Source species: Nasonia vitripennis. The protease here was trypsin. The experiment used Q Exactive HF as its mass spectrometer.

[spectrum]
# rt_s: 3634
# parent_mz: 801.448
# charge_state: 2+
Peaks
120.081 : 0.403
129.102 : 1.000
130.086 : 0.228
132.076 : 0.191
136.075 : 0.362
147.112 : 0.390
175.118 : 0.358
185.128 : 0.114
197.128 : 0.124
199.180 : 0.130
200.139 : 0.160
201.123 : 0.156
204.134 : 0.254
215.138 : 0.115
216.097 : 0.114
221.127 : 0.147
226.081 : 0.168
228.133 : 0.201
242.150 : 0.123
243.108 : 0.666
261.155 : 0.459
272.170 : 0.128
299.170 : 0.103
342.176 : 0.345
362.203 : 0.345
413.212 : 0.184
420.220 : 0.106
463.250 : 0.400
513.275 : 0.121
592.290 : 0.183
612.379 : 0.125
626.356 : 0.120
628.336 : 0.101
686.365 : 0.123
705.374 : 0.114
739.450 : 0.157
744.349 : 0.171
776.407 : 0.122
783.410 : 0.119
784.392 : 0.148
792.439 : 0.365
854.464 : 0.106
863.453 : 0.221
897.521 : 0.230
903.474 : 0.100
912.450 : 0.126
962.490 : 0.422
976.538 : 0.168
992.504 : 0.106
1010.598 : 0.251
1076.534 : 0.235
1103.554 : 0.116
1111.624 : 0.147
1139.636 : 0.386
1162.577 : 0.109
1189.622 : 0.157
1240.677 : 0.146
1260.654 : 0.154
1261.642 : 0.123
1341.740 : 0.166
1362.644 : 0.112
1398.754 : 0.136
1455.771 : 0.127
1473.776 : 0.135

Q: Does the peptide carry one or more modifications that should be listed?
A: No, there is none to report.

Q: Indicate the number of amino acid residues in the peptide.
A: Residue count: 15.

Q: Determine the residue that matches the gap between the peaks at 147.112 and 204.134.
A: A gap of 57.022 fits glycine (G), residue mass 57.021.

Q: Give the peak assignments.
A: 147.112 -> y1 +K, 204.134 -> y2 +G, 261.155 -> y3 +G, 362.203 -> y4 +T, 463.250 -> y5 +T, 592.290 -> y6 +E, 705.374 -> y7 +L, 776.407 -> y8 +A, 863.453 -> y9 +S, 976.538 -> y10 +L, 513.275 -> b4, 626.356 -> b5 +I, 739.450 -> b6 +L, 897.521 -> b8 +SA, 1010.598 -> b9 +L, 1139.636 -> b10 +E, 1240.677 -> b11 +T, 1341.740 -> b12 +T, 1398.754 -> b13 +G, 1455.771 -> b14 +G, 129.102 -> y1-H2O, 130.086 -> y1-NH3, 792.439 -> precursor-H2O(2+), 216.097 -> int(TGG)

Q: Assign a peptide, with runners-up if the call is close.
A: LRNEILSALETTGGK
Match confidence: firm, 99%

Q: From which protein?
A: Cytochrome P450 (100121139, A0A7M6UFX5), residues 340 to 354.